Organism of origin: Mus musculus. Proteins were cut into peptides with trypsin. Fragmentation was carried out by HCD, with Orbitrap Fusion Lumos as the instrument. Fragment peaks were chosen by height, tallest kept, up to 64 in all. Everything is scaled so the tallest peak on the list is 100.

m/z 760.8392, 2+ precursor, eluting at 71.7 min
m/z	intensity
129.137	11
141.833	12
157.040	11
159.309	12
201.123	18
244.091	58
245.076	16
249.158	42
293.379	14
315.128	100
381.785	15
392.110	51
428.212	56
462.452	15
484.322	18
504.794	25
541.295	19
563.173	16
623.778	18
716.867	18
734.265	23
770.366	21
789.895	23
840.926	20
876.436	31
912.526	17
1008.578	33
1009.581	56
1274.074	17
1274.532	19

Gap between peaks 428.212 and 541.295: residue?
Gap of 113.083 observed, consistent with residue mass 113.084 for leucine or isoleucine (L/I).

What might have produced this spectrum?
1. NEALINDIM(+15.99)EDLD (99%)

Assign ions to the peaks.
b2+ 244.091, b3+ 315.128, b4+ 428.212, b5+ 541.295, b7+ 770.366, internal-M(+15.99)ED 392.110

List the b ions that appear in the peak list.
b2, b3, b4, b5 and b7.

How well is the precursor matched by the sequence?
A theoretical m/z of 760.8429 puts the error at -4.8 ppm.